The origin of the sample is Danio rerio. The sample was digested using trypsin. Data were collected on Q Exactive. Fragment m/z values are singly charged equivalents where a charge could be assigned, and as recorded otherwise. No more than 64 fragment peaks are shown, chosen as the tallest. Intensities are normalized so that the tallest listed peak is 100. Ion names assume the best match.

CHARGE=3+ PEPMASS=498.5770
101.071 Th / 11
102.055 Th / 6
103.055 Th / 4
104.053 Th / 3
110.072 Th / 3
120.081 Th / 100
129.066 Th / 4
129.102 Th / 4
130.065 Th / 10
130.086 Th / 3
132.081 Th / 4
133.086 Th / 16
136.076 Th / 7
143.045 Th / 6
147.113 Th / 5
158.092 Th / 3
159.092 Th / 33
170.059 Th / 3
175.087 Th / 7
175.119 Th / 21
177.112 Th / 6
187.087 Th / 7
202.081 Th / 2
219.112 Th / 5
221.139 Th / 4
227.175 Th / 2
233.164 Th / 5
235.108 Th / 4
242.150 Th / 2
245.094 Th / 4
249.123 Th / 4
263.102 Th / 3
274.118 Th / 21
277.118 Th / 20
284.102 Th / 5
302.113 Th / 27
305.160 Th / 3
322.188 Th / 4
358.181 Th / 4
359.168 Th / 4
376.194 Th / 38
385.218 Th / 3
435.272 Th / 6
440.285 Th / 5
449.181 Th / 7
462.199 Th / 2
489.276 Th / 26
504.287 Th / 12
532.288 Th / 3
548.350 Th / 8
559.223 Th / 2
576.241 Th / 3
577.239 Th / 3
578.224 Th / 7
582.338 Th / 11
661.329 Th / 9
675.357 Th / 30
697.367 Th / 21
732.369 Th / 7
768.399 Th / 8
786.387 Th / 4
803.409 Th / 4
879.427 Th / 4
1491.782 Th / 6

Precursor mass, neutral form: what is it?
With 1.00728 as the proton mass, (m/z − 1.00728) × 3 = 1492.709 Da.

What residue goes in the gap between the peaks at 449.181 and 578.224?
With a residue mass of 129.043, glutamate (E) matches the gap of 129.043.

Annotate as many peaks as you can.
y1 +R 175.119 | y3 +SN 376.194 | y4 +I 489.276 | y5 +W 675.357 | y6 +Q 803.409 | b2 +DW 302.113 | b3 +F 449.181 | b4 +E 578.224 | y1-NH3 158.092 | y3-H2O 358.181 | y3-NH3 359.168 | y6-NH3 786.387 | b2-H2O 284.102 | a2 274.118 | int(SN) 202.081 | int(IQ) 242.150 | int(FE-CO) 249.123 | int(FE) 277.118 | Imm-Q 101.071 | Imm-E 102.055 | Imm-F 120.081 | Imm-W 159.092

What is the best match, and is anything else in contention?
DWFEIQWISNR
How sure: 99%